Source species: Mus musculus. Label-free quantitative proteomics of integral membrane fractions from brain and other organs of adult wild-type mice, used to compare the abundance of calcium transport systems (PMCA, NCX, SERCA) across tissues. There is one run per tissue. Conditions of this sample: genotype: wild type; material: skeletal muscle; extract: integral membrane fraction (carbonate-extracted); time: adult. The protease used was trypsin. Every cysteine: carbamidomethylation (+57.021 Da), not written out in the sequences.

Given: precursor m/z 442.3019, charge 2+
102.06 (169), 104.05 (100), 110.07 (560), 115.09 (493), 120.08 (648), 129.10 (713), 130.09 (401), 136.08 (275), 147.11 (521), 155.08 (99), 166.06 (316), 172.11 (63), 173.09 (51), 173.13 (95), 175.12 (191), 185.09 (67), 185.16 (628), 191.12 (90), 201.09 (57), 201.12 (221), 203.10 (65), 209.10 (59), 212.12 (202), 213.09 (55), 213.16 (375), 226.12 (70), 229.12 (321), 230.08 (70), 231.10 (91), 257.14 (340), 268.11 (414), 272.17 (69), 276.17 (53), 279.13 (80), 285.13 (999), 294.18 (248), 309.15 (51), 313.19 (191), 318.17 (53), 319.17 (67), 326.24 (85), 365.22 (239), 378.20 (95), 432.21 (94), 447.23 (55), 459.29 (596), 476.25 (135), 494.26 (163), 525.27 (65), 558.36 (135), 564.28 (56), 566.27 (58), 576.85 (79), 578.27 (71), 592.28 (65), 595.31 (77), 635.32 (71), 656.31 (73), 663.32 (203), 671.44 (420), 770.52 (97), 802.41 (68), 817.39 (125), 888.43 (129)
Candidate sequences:
* IVLVPSKK - 0.99
Modified residues: none; Elemental formula: C42H78N10O10; Calculated mass: 882.5902 Da; Error: -1.1 ppm; Intensity explained: 32%; Cleavages seen: 5 of 7; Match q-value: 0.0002; Order not shown by the fragments: P5-K7
Matched peaks: 129.10 y1-18, 130.09 y1-17, 147.11 y1, 185.16 a2, 213.16 b2, 313.19 internal-PSK, 326.24 b3, 459.29 y4, 558.36 y5, 671.44 y6, 770.52 y7